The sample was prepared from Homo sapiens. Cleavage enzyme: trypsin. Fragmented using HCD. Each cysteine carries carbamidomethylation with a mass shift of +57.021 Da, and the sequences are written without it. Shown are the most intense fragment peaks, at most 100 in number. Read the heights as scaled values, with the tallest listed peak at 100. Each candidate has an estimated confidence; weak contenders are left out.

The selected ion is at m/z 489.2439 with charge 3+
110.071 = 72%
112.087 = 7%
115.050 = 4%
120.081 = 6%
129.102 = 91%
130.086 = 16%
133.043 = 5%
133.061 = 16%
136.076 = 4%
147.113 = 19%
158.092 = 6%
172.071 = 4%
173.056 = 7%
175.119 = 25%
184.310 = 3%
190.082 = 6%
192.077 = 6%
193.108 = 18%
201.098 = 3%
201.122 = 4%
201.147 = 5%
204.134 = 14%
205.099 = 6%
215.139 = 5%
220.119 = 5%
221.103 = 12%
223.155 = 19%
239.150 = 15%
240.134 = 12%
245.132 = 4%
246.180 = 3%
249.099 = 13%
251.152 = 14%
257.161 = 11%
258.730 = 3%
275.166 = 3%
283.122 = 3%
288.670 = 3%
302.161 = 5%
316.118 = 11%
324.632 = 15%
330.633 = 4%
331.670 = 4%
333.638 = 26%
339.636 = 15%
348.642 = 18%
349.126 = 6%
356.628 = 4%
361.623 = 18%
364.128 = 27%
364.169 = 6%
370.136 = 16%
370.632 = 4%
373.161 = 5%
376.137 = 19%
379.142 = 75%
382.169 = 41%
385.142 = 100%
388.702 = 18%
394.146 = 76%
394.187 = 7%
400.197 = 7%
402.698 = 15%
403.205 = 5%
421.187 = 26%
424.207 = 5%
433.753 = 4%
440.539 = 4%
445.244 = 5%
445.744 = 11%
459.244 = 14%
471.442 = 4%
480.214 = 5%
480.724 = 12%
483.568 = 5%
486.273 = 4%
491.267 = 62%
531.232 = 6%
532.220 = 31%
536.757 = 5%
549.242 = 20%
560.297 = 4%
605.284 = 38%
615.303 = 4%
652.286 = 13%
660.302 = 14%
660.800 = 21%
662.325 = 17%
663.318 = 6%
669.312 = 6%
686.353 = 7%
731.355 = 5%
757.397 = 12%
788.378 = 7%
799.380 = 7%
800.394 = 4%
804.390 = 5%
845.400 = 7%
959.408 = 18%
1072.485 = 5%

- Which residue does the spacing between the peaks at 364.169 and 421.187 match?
  Observed 57.018, residue mass 57.021, matched to glycine (G).

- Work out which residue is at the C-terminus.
  Lysine [K].

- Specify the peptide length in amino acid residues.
  It has 12 residues.

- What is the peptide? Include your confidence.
  KQHICHIQGCGK (near certain)

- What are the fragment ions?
  H immonium at 110.07, y1-18 at 129.10, y1-17 at 130.09, C(cam) immonium at 133.04, y1 at 147.11, y2 at 204.13, b2-18 at 239.15, b2-17 at 240.13, b2 at 257.16, y6^2+ at 331.67, y3 at 364.17, b6-17^2+ at 394.19, y7^2+ at 400.20, b6^2+ at 402.70, y4 at 421.19, b7^2+ at 459.24, y8^2+ at 480.21, parent-17^3+ at 483.57, y5-17 at 532.22, y9^2+ at 536.76, y5 at 549.24, y10^2+ at 605.28, b11^2+ at 660.30, y11-17^2+ at 660.80, y6 at 662.33, y11^2+ at 669.31, y7 at 799.38, b6 at 804.39, y8 at 959.41, y9 at 1072.49

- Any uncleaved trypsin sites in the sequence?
  Uncut after K1; total 1.

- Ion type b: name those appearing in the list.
  b2, b6, b7 and b11.

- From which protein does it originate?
  Transcription factor Sp1 (SP1, P08047), residues 624 to 635.